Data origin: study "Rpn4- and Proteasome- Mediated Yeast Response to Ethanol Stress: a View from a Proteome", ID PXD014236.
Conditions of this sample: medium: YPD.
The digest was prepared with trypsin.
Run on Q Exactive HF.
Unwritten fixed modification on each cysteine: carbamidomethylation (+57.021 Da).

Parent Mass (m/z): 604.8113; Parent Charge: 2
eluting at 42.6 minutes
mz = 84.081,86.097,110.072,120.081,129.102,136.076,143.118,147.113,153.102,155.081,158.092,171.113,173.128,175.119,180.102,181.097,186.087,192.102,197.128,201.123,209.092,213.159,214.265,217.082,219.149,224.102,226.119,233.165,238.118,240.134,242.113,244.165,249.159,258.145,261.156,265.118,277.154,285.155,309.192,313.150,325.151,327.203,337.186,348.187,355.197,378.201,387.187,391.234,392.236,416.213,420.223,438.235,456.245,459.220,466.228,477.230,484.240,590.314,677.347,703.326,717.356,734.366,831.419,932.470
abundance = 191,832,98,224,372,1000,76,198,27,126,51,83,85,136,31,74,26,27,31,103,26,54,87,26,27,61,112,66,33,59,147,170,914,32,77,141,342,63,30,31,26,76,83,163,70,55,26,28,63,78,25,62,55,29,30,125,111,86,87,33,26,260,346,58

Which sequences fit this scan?
IYTPGSLESNK (confidence 99%)

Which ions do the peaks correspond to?
K-NH3 immonium 84.081; L/I immonium 86.097; y1-H2O 129.102; Y immonium 136.076; y1 147.113; PG internal 155.081; SL-CO internal 173.128; SL internal 201.123; ES internal 217.082; PGS-H2O internal 224.102; GSL-H2O internal 240.134; PGS internal 242.113; a2 249.159; GSL internal 258.145; y2 261.156; YT internal 265.118; b2 277.154; y3 348.187; PGSL internal 355.197; b3 378.201; GSLE internal 387.187; y8^2+ 416.213; y4-H2O 459.220; y4 477.230; PGSLE internal 484.240; y5 590.314; y6 677.347; y7 734.366; y8 831.419; y9 932.470

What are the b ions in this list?
b2 and b3.